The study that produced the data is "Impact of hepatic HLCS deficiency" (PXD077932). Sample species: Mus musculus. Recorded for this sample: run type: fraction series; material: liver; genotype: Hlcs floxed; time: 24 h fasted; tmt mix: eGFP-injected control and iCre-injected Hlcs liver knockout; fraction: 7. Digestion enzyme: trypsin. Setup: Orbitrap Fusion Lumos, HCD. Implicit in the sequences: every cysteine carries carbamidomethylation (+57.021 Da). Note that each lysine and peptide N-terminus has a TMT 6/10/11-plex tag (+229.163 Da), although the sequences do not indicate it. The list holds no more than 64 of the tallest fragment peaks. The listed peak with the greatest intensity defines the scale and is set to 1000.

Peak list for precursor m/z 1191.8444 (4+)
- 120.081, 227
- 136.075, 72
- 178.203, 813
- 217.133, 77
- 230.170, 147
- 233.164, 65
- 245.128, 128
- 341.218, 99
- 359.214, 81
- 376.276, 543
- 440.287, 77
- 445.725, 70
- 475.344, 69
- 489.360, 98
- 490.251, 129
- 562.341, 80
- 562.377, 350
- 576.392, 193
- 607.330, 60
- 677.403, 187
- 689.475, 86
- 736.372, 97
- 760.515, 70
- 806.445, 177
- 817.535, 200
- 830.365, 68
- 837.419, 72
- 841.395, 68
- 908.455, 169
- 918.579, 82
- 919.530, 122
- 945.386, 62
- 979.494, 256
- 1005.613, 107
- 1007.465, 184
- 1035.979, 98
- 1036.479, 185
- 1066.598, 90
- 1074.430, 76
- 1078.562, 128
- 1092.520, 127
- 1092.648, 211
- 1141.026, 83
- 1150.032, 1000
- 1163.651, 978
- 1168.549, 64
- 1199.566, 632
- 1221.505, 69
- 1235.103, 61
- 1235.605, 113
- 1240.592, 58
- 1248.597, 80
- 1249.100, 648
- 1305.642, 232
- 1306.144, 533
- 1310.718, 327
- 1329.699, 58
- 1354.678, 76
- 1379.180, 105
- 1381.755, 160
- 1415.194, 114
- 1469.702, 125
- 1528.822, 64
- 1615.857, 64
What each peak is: 376.276 (y1), 475.344 (y2), 562.377 (y3), 677.403 (y4), 806.445 (y5), 919.530 (y6), 1066.598 (y7), 1163.651 (y8), 1310.718 (y9), 1381.755 (y10), 1528.822 (y11), 1615.857 (y12), 359.214 (b1), 607.330 (b3), 736.372 (b4), 837.419 (b5), 908.455 (b6), 979.494 (b7), 1078.562 (b8), 1354.678 (b10), 1469.702 (b11), 1007.465 (b16++), 1035.979 (b17++), 1092.520 (b18++), 1150.032 (b19++), 1199.566 (b20++), 1249.100 (b21++), 1305.642 (b22++), 1379.180 (b23++), 1141.026 (b19-H2O++), 1240.592 (b21-NH3++), 217.133 (int. FP-CO), 245.128 (int. FP), 120.081 (imm. F), 136.075 (imm. Y), 230.170 (cleaved tag), 1036.479 (b17++ isotope), 1306.144 (b22++ isotope)
Candidates, best first: {"EFTETAAVFEDGSREDGIDVVIFATGYSFAFPFLEDSVK": "99%"}
Molecular formula: C214[13C]8H325N45[15N]2O69
Precursor error: -1.9 ppm
Share of listed intensity explained: 73%
Bonds covered: 29 of 38
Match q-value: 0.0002
Source protein: Flavin-containing monooxygenase 5 (Fmo5, P97872)
Protein positions: 306-344
Residues the ladder does not order: F2-T3, F9-E10, G12-D16, A24-Y27